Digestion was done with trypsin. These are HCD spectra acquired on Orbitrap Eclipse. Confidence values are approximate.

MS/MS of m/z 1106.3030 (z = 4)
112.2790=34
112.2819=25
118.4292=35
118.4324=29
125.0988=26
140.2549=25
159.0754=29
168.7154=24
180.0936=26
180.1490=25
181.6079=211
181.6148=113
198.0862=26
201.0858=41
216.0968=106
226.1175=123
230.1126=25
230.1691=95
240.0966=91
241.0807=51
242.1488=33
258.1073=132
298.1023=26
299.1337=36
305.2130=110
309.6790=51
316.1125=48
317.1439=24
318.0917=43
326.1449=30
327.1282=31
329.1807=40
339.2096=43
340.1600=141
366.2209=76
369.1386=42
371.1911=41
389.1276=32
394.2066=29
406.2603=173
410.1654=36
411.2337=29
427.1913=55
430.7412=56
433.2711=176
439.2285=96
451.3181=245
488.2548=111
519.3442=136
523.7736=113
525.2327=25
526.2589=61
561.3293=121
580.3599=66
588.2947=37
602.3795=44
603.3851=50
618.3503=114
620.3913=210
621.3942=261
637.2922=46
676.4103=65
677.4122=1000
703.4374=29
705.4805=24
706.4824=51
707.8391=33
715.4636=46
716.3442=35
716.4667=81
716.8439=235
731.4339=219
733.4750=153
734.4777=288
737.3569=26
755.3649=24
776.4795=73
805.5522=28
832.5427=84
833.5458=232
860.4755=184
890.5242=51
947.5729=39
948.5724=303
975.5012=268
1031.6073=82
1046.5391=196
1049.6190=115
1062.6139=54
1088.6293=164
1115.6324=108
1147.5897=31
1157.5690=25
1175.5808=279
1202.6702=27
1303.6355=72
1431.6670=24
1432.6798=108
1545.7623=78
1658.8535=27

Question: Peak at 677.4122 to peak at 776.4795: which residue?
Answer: It works out to 99.0673, which fits valine (V) (residue mass 99.0684).

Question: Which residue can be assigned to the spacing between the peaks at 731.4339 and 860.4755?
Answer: gap=129.0416; residue=glutamate (E); residue mass=129.0426

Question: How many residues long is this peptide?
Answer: Residues: 35.

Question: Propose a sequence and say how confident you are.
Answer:
1. (tmtpro)-QQGLEDAEQELLSDDASSVSQIQSQTQSPQNVPEK(tmtpro) (0.99)

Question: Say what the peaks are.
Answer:
298.1023,int(EDA-H2O)
299.1337,int(SQT-H2O)
305.2130,cleaved tag
316.1125,int(EDA)
317.1439,int(SQT)
318.0917,int(SDD)
329.1807,int(SQI)
339.2096,y3++
340.1600,int(PQN)
371.1911,int(QEL)
389.1276,int(SDDA)
427.1913,int(SPQN)
433.2711,b1
439.2285,int(PQNV)
451.3181,y1
561.3293,b2
580.3599,y2
618.3503,b3
677.4122,y3
703.4374,a4
731.4339,b4
776.4795,y4
860.4755,b5
890.5242,y5
975.5012,b6
1046.5391,b7
1115.6324,y7
1147.5897,a8
1157.5690,b8-H2O
1175.5808,b8
1202.6702,y8
1303.6355,b9
1432.6798,b10
1545.7623,b11
1658.8535,b12